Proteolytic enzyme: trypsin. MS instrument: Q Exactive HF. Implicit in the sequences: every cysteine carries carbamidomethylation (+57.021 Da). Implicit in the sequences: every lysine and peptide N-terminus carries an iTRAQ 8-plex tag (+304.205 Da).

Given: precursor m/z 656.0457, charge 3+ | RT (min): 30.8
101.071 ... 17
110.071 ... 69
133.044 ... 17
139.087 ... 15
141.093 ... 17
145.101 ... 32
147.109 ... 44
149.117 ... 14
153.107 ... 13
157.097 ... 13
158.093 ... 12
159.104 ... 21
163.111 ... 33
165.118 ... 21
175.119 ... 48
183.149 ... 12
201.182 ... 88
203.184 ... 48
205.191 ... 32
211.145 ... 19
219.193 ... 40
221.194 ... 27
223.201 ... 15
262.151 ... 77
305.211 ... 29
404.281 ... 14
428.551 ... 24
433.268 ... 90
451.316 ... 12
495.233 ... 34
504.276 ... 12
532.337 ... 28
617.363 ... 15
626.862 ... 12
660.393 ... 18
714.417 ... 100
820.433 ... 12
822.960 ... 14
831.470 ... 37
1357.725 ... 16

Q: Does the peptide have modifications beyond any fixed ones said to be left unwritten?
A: Modifications to report: none.

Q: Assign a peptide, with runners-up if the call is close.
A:
- QVQCKPLLESR (firm, 99%)

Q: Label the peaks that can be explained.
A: 175.12 -> y1+, 262.15 -> y2+, 504.28 -> y4+, 617.36 -> y5+, 714.42 -> y6+, 433.27 -> b1+, 532.34 -> b2+, 660.39 -> b3+, 820.43 -> b4+, 626.86 -> b5++, 158.09 -> y1-NH3+, 101.07 -> imm Q, 133.04 -> imm C(cam), 305.21 -> cleaved tag

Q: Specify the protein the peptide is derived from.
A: Superkiller complex protein 3 (SKIC3, A0A452F9I1), residues 1367 to 1377 (shared; other genes: 1).

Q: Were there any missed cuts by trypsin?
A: Count: 0.